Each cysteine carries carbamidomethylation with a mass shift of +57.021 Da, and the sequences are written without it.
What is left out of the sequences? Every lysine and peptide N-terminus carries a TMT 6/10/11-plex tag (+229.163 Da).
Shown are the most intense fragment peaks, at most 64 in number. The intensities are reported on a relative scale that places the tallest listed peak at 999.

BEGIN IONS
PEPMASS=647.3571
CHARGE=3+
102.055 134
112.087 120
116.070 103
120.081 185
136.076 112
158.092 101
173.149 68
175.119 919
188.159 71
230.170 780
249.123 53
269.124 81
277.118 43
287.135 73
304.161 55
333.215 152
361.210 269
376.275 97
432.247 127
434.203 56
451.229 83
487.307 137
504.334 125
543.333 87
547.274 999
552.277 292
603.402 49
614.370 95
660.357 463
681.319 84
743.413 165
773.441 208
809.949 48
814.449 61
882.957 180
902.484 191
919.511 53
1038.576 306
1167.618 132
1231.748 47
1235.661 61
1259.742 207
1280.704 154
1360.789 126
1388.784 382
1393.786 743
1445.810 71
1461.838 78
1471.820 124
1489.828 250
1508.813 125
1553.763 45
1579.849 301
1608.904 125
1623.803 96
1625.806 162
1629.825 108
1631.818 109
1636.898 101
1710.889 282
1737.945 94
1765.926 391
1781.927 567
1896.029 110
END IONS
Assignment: MADLLEKETFER
Posterior probability: 99%
PTMs: only the fixed ones
Chemical formula: C80[13C]8H144N18[15N]2O26S
Theoretical neutral mass: 1939.0490 Da
Bond coverage: 11 of 11
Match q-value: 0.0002
From protein: Adenylosuccinate synthetase (purA, P65884)
Neutral mass: 1939.049 Da
Residues the ladder does not order: none
Labelled peaks: imm(E) (102.055), imm(R-NH3) (112.087), imm(F) (120.081), y1-NH3 (158.092), y1 (175.119), whole tag (230.170), internal TF (249.123), internal FE (277.118), y2-NH3 (287.135), y2 (304.161), a1 (333.215), b1 (361.210), b2 (432.247), y3-NH3 (434.203), y3 (451.229), internal EK (487.307), b3 (547.274), y4 (552.277), b4 (660.357), y5 (681.319), b5 (773.441), b10-H2O++ (809.949), b6 (902.484), y6 (1038.576), y7 (1167.618), a7 (1231.748), b7 (1259.742), y8 (1280.704), a8 (1360.789), b8 (1388.784), y9 (1393.786), a9 (1461.838), b9-H2O (1471.820), b9 (1489.828), y10 (1508.813), y11 (1579.849), a10 (1608.904), b10 (1636.898)

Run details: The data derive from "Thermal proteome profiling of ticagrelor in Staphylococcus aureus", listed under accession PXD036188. Origin (species): Staphylococcus aureus. Cleavage enzyme: trypsin. Note that the instrument was Q Exactive.